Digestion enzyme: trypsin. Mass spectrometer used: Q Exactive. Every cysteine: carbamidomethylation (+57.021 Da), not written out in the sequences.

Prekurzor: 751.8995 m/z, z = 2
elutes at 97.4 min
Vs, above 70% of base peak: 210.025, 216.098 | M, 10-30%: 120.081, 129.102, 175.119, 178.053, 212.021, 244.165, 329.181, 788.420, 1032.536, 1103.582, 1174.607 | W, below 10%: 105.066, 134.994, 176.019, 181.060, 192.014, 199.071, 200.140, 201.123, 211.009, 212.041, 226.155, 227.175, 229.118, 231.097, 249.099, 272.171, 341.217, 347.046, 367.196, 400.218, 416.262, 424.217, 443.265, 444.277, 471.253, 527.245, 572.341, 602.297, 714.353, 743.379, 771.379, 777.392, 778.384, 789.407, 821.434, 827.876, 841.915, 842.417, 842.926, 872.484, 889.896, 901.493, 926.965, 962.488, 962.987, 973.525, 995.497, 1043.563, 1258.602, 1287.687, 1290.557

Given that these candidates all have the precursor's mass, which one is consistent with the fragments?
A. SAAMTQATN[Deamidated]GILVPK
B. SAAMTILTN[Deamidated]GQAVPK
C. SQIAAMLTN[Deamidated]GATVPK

Pick C, SQIAAMLTN[Deamidated]GATVPK. Matches (b and y ions) = 1 for A, 2 for B and 14 for C.

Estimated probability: 0.95
Assignments: 244.165 [y2], 444.277 [y4], 572.341 [y6], 788.420 [y8], 901.493 [y9], 1032.536 [y10], 1103.582 [y11], 1174.607 [y12], 1287.687 [y13], 216.098 [b2], 329.181 [b3], 400.218 [b4], 471.253 [b5], 602.297 [b6], 129.102 [y1-H2O], 226.155 [y2-H2O], 771.379 [y8-NH3], 199.071 [b2-NH3], 743.379 [p-NH3^2]